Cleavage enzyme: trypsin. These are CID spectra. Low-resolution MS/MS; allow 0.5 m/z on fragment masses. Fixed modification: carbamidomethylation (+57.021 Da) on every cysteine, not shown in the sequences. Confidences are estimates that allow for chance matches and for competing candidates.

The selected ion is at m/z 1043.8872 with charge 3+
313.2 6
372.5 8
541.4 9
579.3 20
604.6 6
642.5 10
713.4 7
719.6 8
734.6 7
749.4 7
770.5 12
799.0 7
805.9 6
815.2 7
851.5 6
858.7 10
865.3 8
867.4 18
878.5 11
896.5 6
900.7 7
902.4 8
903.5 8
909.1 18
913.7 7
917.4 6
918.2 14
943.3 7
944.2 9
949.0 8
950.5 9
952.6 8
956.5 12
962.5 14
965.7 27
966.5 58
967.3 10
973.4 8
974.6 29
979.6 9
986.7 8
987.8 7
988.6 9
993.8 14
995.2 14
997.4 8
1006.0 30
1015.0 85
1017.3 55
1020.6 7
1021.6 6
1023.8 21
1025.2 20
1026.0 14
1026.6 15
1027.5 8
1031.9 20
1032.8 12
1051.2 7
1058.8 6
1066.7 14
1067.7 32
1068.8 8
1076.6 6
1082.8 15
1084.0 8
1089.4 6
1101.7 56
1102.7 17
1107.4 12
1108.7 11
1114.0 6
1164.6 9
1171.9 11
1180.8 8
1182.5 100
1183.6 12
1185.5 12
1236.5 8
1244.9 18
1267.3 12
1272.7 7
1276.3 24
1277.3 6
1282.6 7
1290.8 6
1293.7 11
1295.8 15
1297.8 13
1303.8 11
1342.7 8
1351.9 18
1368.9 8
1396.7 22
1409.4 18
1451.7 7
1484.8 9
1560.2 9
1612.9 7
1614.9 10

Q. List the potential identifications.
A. INHTIPVVNIPVGYSETIDTPVQTLDQR(+10), 99%

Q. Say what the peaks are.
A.
313.2 → y2
541.4 → y4
579.3 → b5
642.5 → y5
770.5 → y6
851.5 → y7-H2O
858.7 → b16-H2O^2
867.4 → b16^2
918.2 → b17^2
965.7 → b18-H2O^2
966.5 → y8
974.6 → b18^2
988.6 → b9
1006.0 → y18-H2O^2 or y27^3
1015.0 → y18^2
1031.9 → b19^2
1067.7 → y9
1068.8 → y9 13C
1082.8 → b20^2
1101.7 → b10
1102.7 → b10 13C
1164.6 → y10-H2O
1171.9 → b22-H2O^2
1182.5 → y10
1183.6 → y10 13C
1244.9 → b23^2
1267.3 → y23-H2O^2
1276.3 → y23^2
1295.8 → y11
1297.8 → b12
1342.7 → b25-H2O^2
1351.9 → b25^2
1396.7 → y12
1409.4 → b26^2
1451.7 → y26^2
1612.9 → y14